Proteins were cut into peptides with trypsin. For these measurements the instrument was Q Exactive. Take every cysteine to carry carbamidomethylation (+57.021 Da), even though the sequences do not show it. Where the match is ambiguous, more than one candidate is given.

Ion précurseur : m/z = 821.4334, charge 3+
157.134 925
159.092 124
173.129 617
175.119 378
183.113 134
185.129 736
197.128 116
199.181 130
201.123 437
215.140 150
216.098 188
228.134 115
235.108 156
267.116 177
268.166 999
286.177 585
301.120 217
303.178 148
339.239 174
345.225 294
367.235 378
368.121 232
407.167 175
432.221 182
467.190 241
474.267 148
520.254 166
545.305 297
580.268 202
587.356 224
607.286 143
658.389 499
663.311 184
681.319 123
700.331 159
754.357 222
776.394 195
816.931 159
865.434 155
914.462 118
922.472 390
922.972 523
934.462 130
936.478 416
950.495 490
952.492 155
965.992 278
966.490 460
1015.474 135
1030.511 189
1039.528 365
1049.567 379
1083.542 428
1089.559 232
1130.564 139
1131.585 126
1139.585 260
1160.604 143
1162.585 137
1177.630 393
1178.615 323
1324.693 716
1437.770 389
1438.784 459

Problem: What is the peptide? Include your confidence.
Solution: {"AITVFSPDGHLFQVEYALEAVR": "fairly confident"}

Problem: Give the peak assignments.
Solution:
y1 +R 175.119
y3 +AV 345.225
y4 +E 474.267
y5 +L 587.356
y6 +A 658.389
y8 +EY 950.495
y9 +V 1049.567
y10 +Q 1177.630
y11 +F 1324.693
y12 +L 1437.770
y16(2+) 922.472
y17(2+) +S 965.992
y18(2+) +F 1039.528
y20(2+) +TV 1139.585
b2 +AI 185.129
b3 +T 286.177
y10-NH3 1160.604
y15-NH3(2+) 865.434
y18-H2O(2+) 1030.511
b3-H2O 268.166
b4-H2O 367.235
a2 157.134
internal TV-CO 173.129
internal TV-H2O 183.113
internal IT-H2O 197.128
internal TV 201.123
internal IT 215.140
internal QV 228.134
internal FS 235.108
internal PDGH 407.167
internal PDGHL 520.254
y16(2+) 13C 922.972
y17(2+) 13C 966.490
y12 13C 1438.784

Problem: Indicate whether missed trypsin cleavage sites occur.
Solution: It has none.

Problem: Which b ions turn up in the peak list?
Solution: b2 and b3.

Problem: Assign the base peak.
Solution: Assignment for m/z 268.166: b3-H2O, i.e. the first 3 residues (AIT), charge 1+ after loss of water.